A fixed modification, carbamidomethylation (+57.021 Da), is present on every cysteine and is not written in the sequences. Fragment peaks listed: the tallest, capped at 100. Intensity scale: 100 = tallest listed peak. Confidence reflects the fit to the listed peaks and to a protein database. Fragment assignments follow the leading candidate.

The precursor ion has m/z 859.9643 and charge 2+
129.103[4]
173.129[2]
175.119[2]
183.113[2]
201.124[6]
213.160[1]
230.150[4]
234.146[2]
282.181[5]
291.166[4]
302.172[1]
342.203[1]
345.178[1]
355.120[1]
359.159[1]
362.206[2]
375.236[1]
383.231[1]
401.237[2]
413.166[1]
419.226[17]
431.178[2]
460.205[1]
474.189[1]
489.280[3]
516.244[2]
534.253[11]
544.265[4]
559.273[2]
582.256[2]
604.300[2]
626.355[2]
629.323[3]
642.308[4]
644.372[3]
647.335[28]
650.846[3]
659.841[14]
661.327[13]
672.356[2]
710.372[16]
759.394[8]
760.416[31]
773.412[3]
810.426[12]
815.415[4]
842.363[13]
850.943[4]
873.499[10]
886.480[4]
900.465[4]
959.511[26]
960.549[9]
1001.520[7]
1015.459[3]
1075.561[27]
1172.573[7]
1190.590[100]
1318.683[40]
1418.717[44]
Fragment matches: 129.103: y(1)-H2O; 173.129: a(2); 183.113: b(2)-H2O; 201.124: b(2); 230.150: int TK; 234.146: y(2); 282.181: b(3)-H2O; 291.166: y(3); 302.172: int TVT; 342.203: int ILD; 345.178: y(4)-NH3; 359.159: int KDD; 362.206: y(4); 383.231: b(4)-H2O; 401.237: b(4); 419.226: y(5); 431.178: int DDSI; 460.205: int TKDD; 516.244: y(6)-H2O; 534.253: y(6); 626.355: b(6)-H2O; 629.323: y(7)-H2O; 644.372: b(6); 647.335: y(7); 650.846: b(12)++; 659.841: y(13)++; 710.372: y(14)++; 759.394: b(7); 760.416: y(8); 810.426: y(16)++; 850.943: precursor-H2O++; 873.499: y(9); 959.511: b(9); 960.549: y(10); 1075.561: y(11); 1172.573: y(12)-H2O; 1190.590: y(12); 1318.683: y(13)
Likeliest peptide: VTVTKDDSIILDGAGSK (prob. 0.99)
Modified residues: none | Error: +2.5 ppm | Share of listed intensity explained: 77% | Cleavages seen: 15 of 16 | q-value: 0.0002 | Source protein: Uncharacterized protein (PPAR00522_LOCUS16354, A0A7S0V829) | Stretches of unproven order: S16-K17

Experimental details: Source organism: Polytomella sp. SAG 198.80. Experimental condition: strain: SAG 198.80; material: cells; medium: HAP medium with acetate (1 gC/L); time: exponential growth phase. Peptides were produced with trypsin as the protease. Measurements were performed with Q Exactive HF as the instrument.